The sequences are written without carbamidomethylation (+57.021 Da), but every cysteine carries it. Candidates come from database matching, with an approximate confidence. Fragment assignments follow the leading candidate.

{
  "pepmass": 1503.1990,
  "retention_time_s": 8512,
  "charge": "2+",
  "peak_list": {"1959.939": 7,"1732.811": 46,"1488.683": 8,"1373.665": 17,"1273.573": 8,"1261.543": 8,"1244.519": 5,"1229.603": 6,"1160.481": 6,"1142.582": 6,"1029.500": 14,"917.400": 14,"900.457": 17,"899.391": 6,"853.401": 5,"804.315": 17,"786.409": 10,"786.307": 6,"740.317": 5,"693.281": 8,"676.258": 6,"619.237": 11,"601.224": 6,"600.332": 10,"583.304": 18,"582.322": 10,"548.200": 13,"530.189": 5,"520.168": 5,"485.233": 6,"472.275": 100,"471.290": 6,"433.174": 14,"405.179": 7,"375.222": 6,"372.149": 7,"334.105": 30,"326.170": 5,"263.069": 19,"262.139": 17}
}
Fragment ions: 262.139 = y2; 263.069 = b2; 326.170 = PIN[+0.9840] internal; 334.105 = b3; 372.149 = DAGQ internal; 375.222 = y3; 405.179 = a4; 433.174 = b4; 472.275 = y4; 530.189 = b5-H2O; 548.200 = b5; 583.304 = y5-NH3; 600.332 = y5; 601.224 = b6-H2O; 619.237 = b6; 676.258 = b7; 740.317 = b8-CH4SO; 786.307 = b8-H2O; 786.409 = y6; 804.315 = b8; 853.401 = b9-CH4SO; 899.391 = b9-H2O; 900.457 = y7; 917.400 = b9; 1029.500 = y8; 1142.582 = y9; 1160.481 = b12; 1229.603 = y10; 1273.573 = b13; 1373.665 = y12; 1488.683 = y13; 1732.811 = y15; 1959.939 = y18
Proposed sequence: M[+15.9949]DAVDAGQIEGGLPFDGSSIENWQPIN[+0.9840]K
Posterior probability: 0.99
Calculated mass: 3004.3760 Da
Matched intensity: 91%
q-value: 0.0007
Observed mass: 3004.383 Da

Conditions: Recorded for this sample: organism: microbial mat metagenome (Epsilon- and Gammaproteobacteria); material: filamentous microbial biofilm; setting: shallow-water marine gas vent, about 3 m depth; extract: total protein, Laemmli buffer and urea, in-gel trypsin digest; method: label-free nanoLC-MS/MS, C18, Q Exactive HF, data-dependent acquisition. Cleaved with trypsin.